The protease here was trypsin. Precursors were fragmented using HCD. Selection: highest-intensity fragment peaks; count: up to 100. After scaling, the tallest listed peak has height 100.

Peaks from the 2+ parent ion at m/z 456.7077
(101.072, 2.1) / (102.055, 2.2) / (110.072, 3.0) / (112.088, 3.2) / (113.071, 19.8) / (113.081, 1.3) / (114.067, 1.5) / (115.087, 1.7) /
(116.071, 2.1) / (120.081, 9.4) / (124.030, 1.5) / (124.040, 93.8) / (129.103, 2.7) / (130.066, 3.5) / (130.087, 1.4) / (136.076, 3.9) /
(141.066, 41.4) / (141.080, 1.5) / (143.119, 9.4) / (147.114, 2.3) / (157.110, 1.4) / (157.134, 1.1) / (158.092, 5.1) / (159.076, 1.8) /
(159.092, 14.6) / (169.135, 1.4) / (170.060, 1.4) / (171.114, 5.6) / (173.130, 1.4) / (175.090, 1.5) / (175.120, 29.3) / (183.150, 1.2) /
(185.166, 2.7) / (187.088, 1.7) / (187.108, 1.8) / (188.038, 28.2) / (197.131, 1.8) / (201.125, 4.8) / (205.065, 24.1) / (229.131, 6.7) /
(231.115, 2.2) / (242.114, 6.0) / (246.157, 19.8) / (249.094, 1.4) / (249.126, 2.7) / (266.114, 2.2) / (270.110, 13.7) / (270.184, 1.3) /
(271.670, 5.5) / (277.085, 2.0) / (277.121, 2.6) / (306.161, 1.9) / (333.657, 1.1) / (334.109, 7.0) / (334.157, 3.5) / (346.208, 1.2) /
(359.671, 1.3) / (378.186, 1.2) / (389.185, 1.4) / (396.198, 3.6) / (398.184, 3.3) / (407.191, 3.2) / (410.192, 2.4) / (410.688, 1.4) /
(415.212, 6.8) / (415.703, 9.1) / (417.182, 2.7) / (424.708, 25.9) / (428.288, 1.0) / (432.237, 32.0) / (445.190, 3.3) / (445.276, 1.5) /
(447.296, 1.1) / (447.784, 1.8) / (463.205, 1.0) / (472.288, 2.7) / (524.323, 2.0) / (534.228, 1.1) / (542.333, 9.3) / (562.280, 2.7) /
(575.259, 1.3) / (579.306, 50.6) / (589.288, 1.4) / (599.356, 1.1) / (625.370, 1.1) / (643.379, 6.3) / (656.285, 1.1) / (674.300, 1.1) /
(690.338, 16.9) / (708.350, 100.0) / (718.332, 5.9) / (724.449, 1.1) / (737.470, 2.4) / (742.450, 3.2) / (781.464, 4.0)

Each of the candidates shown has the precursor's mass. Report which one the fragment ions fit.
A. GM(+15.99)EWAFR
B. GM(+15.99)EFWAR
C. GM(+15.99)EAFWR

Answer: B
Matches (b and y ions) = 5 for A, 7 for B and 5 for C.

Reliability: 0.99
Annotated peaks: {"y1": 175.120, "y2": 246.157, "y3": 432.237, "y4": 579.306, "y5": 708.350, "b2": 205.065, "b3": 334.109, "y1-H2O": 157.110, "y1-NH3": 158.092, "y2-NH3": 229.131, "y3-NH3": 415.212, "y4-NH3": 562.280, "y5-H2O": 690.338, "b2-CH4SO": 141.066, "b3-CH4SO": 270.110, "b4-CH4SO": 417.182, "b6-CH4SO": 674.300, "prec-CH4SO(2+)": 424.708, "EF-CO internal": 249.126, "M(+15.99)E internal": 277.085, "EF internal": 277.121, "FW-CO internal": 306.161, "FW internal": 334.157, "imm E": 102.055, "imm R-NH3": 112.088, "imm F": 120.081, "imm W": 159.092}